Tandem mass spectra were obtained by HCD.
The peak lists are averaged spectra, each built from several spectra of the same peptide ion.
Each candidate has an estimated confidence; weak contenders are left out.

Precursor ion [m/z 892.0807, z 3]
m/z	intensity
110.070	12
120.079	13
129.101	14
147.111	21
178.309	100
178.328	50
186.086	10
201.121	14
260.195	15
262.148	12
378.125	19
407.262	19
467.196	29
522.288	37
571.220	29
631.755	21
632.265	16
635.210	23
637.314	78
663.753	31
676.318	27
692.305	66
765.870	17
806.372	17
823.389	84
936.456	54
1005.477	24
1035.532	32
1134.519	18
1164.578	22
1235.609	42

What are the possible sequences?
* ANSGHPGAPM(ox)GM(ox)ADIAEVLWN(deam)DFLK - almost certain

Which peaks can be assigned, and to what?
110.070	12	immonium H
120.079	13	immonium F
129.101	14	y1-H2O
147.111	21	y1
178.309	100	unassigned
178.328	50	unassigned
186.086	10	b2
201.121	14	unassigned
260.195	15	y2
262.148	12	unassigned
378.125	19	int. N(deam)DF
407.262	19	y3
467.196	29	b5
522.288	37	y4
571.220	29	unassigned
631.755	21	unassigned
632.265	16	unassigned
635.210	23	int. PM(ox)GM(ox)AD
637.314	78	y5
663.753	31	b14++
676.318	27	unassigned
692.305	66	b8
765.870	17	unassigned
806.372	17	y6-NH3
823.389	84	y6
936.456	54	unassigned
1005.477	24	unassigned
1035.532	32	y8
1134.519	18	unassigned
1164.578	22	y9
1235.609	42	y10

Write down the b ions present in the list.
b2, b5, b8 and b14.

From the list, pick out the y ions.
y1, y2, y3, y4, y5, y6, y8, y9 and y10.

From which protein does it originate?
Transketolase 2 (tktB, P33570), residues 21 to 45.

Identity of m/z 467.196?
The peak at m/z 467.196 is assigned to b5, which represents the first 5 residues (ANSGH), charge 1+.